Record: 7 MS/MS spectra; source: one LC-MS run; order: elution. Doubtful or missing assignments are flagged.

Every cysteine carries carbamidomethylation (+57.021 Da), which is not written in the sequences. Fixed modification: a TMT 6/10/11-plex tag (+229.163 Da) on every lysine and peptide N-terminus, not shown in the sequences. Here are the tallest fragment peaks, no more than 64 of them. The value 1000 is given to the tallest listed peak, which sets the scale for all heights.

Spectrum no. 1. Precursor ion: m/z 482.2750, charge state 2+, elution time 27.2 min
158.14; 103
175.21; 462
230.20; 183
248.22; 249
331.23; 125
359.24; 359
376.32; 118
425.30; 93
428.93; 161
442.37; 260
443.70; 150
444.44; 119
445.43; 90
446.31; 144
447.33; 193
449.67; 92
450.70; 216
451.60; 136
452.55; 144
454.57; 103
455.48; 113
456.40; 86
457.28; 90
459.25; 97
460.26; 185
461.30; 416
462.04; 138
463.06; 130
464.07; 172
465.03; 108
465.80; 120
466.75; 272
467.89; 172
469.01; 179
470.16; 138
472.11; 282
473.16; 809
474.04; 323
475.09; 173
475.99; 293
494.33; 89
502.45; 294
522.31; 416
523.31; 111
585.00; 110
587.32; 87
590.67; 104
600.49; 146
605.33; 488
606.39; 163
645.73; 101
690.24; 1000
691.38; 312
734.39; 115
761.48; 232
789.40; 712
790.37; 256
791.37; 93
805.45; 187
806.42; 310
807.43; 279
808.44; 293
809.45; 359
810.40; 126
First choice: no confident match

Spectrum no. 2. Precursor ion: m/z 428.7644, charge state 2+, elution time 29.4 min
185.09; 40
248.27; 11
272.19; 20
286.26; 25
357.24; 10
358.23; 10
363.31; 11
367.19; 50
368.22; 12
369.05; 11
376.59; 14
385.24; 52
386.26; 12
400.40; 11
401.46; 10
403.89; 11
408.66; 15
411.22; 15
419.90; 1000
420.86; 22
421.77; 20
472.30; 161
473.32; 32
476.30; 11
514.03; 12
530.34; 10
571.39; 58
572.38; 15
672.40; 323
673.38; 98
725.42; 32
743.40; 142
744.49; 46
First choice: none found

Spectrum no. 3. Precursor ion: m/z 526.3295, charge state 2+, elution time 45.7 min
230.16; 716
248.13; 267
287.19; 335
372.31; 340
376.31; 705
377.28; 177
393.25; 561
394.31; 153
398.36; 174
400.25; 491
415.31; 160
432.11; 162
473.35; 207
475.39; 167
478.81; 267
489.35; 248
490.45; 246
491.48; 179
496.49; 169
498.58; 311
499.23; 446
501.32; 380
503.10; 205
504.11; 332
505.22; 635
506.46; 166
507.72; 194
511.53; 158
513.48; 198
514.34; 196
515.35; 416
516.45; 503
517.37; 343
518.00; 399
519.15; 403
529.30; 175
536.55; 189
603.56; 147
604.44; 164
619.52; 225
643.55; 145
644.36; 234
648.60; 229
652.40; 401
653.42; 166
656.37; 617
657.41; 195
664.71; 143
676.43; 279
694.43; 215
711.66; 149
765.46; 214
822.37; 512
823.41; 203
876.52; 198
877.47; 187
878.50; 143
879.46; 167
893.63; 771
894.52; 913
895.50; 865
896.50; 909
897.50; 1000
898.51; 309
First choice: no peptide assigned

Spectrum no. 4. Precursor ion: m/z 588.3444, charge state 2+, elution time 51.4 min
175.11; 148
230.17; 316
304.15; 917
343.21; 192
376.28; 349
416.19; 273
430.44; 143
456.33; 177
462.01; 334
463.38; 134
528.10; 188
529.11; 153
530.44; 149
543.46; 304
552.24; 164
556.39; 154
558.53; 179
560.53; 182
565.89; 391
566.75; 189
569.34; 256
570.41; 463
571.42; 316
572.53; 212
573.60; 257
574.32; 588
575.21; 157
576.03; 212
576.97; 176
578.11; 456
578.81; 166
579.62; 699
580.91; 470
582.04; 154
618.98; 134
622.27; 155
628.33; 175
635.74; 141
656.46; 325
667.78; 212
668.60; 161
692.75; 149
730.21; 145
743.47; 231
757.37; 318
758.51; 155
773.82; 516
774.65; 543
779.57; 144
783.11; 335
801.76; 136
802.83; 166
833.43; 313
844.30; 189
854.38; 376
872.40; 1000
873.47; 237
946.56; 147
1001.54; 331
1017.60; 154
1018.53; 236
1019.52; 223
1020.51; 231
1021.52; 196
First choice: LSILSEER
Confidence in the match: highly likely, 85%
Calculated mass: 1174.6760 Da; Backbone bonds with an ion: 6 of 7; Stretches of unproven order: S2-I3
What each peak is:
175.11 → y1 +R
304.15 → y2 +E
833.43 → y7
343.21 → b1 +L
543.46 → b3 +SI
656.46 → b4 +L
743.47 → b5 +S
872.40 → b6 +E
1001.54 → b7 +E
416.19 → y3-NH3
579.62 → p-H2O^2
873.47 → b6 isotope

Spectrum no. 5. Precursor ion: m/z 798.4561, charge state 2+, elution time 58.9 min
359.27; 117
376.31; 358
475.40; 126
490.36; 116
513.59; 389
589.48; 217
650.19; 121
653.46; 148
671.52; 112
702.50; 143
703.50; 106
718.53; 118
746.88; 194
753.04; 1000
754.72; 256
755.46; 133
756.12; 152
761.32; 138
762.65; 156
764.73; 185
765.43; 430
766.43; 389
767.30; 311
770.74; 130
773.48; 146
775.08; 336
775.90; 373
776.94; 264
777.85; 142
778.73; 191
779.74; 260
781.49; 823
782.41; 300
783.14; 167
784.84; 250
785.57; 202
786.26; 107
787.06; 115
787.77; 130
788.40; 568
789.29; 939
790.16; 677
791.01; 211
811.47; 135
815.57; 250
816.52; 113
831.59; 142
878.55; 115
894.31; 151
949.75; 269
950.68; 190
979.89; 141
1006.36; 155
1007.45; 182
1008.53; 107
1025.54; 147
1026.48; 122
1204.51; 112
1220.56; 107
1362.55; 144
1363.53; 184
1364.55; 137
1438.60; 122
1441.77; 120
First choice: no confident match

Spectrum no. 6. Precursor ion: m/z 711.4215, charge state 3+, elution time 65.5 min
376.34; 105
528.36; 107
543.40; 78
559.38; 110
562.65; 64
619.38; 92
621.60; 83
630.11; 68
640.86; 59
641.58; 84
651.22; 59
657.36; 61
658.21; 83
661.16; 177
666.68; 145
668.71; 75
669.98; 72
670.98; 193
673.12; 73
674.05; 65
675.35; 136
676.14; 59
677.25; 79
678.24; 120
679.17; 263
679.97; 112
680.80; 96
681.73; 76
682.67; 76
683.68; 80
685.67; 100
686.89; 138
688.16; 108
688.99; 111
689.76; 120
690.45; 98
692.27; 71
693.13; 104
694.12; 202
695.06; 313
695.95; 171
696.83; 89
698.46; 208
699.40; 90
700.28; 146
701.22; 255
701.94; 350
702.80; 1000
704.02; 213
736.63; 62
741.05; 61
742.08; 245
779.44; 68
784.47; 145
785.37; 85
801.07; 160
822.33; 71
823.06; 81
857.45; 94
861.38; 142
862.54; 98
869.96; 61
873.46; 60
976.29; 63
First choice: unknown

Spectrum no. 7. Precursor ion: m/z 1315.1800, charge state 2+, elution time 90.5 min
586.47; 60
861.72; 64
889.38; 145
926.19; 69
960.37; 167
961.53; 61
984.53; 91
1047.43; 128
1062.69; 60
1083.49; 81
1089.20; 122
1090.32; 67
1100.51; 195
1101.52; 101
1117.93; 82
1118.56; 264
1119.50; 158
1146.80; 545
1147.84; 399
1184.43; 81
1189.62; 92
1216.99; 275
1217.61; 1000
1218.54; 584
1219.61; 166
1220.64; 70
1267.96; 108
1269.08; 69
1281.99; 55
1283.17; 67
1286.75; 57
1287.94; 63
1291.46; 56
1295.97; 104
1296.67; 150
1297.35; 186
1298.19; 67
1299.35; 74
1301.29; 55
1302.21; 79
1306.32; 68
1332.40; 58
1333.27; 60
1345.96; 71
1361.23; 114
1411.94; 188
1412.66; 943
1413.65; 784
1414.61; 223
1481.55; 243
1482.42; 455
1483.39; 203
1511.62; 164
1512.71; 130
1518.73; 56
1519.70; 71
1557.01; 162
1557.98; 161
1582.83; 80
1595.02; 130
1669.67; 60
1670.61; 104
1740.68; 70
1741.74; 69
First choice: GILSCEASAVPMAEFQWFK
Confidence in the match: highly likely, 90%
Calculated mass: 2628.3486 Da; Backbone bonds with an ion: 7 of 18; Stretches of unproven order: G1-E6, P11-M12, A13-E14, F15-K19
What each peak is:
984.53 → y5
1184.43 → y7 +AE
1412.66 → y9 +PM
1511.62 → y10 +V
1582.83 → y11 +A
1669.67 → y12 +S
889.38 → b6
960.37 → b7 +A
1047.43 → b8 +S
1118.56 → b9 +A
1217.61 → b10 +V
1100.51 → b9-H2O
1296.67 → b11-H2O
1189.62 → a10
1306.32 → p-H2O^2
961.53 → b7 isotope
1101.52 → b9-H2O isotope
1119.50 → b9 isotope
1218.54 → b10 isotope
1413.65 → y9 isotope
1512.71 → y10 isotope

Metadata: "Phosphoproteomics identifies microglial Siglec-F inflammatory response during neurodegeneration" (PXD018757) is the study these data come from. The material is from Mus musculus. Phosphoproteomics of mouse models of neurodegeneration (CK-p25, 5XFAD, Tau P301S) in hippocampus and cortex, compared with wild-type or control mice. TMT-multiplexed peptides were enriched for phosphotyrosine, MAPK/CDK substrate motifs or global phosphopeptides. Proteins were proteolysed with trypsin. The spectra were recorded with CID fragmentation. Fragment m/z values are accurate only to about 0.5.